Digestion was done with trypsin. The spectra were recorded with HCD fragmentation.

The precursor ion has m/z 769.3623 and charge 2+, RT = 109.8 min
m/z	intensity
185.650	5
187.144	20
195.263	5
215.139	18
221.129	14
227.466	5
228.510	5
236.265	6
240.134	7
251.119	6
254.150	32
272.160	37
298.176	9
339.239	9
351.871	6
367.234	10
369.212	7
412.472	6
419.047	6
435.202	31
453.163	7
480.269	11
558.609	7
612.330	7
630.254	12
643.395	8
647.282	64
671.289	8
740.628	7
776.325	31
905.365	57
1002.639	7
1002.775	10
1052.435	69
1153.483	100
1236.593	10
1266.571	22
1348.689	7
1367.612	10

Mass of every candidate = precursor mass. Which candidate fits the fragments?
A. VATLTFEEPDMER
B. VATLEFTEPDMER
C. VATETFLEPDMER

It is A, VATLTFEEPDMER. The matched b and y ions number 9 for A, 7 for B and 6 for C.

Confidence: very strong, 99%
Annotated peaks:
1153.48 → y9+
1052.44 → y8+
647.28 → y5+
905.37 → y7+
272.16 → b3+
254.15 → b3-H2O+
776.33 → y6+
435.20 → y3+
1266.57 → y10+
187.14 → TL-CO internal
215.14 → TL internal
630.25 → y5-NH3+
367.23 → b4-H2O+
1367.61 → y11+